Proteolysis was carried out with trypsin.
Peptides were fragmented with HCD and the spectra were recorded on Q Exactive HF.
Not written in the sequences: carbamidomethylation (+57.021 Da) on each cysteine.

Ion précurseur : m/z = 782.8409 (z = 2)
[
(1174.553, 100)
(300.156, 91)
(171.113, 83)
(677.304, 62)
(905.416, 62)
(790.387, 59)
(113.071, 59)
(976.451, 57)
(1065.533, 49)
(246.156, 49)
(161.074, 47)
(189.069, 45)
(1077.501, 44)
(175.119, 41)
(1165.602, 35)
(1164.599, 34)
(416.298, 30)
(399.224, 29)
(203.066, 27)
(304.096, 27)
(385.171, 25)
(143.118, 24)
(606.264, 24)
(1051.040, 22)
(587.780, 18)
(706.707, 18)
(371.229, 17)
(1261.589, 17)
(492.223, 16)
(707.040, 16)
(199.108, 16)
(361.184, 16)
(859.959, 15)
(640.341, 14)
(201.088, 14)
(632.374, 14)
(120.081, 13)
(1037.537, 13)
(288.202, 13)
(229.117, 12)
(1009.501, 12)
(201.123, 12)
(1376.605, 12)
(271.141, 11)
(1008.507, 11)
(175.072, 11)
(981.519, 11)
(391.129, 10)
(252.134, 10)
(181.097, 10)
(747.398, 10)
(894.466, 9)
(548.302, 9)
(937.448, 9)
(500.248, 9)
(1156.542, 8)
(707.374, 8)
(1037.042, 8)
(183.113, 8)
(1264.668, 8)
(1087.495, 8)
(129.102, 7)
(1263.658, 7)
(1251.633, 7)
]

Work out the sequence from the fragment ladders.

Neutral precursor mass: 1563.667 Da, from m/z 782.8409 at charge 2+.

With water plus a proton (19.018) as the starting point, the y ladder from the C-terminus reads:
y1 175.119: +156.101 = R
y ion 361.184: +186.065 = a gap (could be W, or A + D, or E + G, in either order)
y ion 492.223: +131.039 = M
y ion 606.264: +114.041 = N
y ion 677.304: +71.040 = A
y ion 790.387: +113.083 = L/I
y ion 905.416: +115.029 = D
y ion 976.451: +71.035 = A
y ion 1077.501: +101.050 = T
y ion 1174.553: +97.052 = P
y ion 1261.589: +87.036 = S
y ion 1376.605: +115.016 = D
End of the y ladder to MH+: 188.07 = a gap (could be G + M, or S + T, in either order)

Starting from a proton (1.007), the b series reads from the N-terminus:
b2 189.069: +188.062 = a gap (could be G + M, or S + T, in either order)
b3 304.096: +115.027 = D
b4 391.129: +87.033 = S

These singly charged ions give only part of the sequence: [188.062 Da]DSPTADLANM[186.065 Da]R. Mass does not tell L from I, so L stands for either.

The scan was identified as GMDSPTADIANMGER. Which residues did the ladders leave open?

188.062 Da is GM, whose residues add up to 188.062.
186.065 Da is GE, whose residues add up to 186.064.
Its calculated mass is 1563.666 Da, and the precursor gives 1563.667.

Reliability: almost certain, 99%
Fragment assignments:
| m/z | ion |
|---|---|
| 161.074 | a2+ |
| 175.072 | int. DS-CO |
| 175.119 | y1+ |
| 181.097 | int. PT-H2O |
| 189.069 | b2+ |
| 199.108 | int. PT |
| 201.123 | int. DI-CO |
| 203.066 | int. DS |
| 229.117 | int. DI |
| 304.096 | b3+ |
| 361.184 | y3+ |
| 385.171 | int. PTAD |
| 391.129 | b4+ |
| 492.223 | y4+ |
| 587.780 | y11++ |
| 606.264 | y5+ |
| 677.304 | y6+ |
| 790.387 | y7+ |
| 905.416 | y8+ |
| 976.451 | y9+ |
| 1077.501 | y10+ |
| 1156.542 | y11-H2O+ |
| 1174.553 | y11+ |
| 1261.589 | y12+ |
| 1376.605 | y13+ |
Another precursor seems to contribute: VAEVVGNFDTDLRK, charge 2, m/z 781.91; its peaks: b2+ 171.113, b3+ 300.156, b4+ 399.224, y3+ 416.298, y5+ 632.374, y6+ 747.398, y7+ 894.466, y8+ 1008.507, y9+ 1065.533, y10+ 1164.599